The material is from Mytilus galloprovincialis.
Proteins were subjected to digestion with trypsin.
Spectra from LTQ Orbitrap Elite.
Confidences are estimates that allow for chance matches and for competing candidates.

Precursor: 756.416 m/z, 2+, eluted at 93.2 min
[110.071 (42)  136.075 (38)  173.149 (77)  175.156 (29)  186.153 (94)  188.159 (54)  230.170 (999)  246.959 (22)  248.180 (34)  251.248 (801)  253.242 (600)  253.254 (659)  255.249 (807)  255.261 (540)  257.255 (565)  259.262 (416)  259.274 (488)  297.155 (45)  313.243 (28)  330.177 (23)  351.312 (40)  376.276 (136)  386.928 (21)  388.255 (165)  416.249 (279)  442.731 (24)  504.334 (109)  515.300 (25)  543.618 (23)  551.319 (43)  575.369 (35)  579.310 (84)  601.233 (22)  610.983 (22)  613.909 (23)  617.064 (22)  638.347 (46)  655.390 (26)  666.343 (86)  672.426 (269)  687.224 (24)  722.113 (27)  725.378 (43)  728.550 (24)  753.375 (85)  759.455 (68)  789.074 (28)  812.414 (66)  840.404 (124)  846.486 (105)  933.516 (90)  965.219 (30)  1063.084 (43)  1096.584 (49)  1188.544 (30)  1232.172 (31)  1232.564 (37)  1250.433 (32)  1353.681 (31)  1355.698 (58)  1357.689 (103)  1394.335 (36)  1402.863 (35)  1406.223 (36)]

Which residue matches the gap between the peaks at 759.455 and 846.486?
The gap amounts to 87.031; the matching residue is serine (S) at residue mass 87.032.

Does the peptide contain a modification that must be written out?
Yes. On the peptide: a TMT 6/10/11-plex tag on the N-terminus and a TMT 6/10/11-plex tag on K9.

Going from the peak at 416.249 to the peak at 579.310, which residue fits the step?
The peaks are 163.061 apart, matching tyrosine (Y) with residue mass 163.063.

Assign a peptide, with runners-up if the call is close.
[TMT6plex]-WYSSSPAQK[TMT6plex]
Confidence: 0.99

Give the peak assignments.
230.170: intact tag, 416.249: b(1), 672.426: y(4), 388.255: a(1), 376.276: y(1), 840.404: b(5), 504.334: y(2), 846.486: y(6), 933.516: y(7), 666.343: b(3), 753.375: b(4), 579.310: b(2), 759.455: y(5), 812.414: a(5), 1096.584: y(8), 638.347: a(3), 297.155: int(PAQ), 551.319: a(2), 725.378: a(4), 136.075: Imm-Y, 575.369: y(3), 655.390: y(4)-NH3

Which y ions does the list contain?
y1, y2, y3, y4, y5, y6, y7 and y8.

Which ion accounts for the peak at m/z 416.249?
m/z 416.249 corresponds to b(1), i.e. the first residue (W), charge 1+.

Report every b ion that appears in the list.
b1, b2, b3, b4 and b5.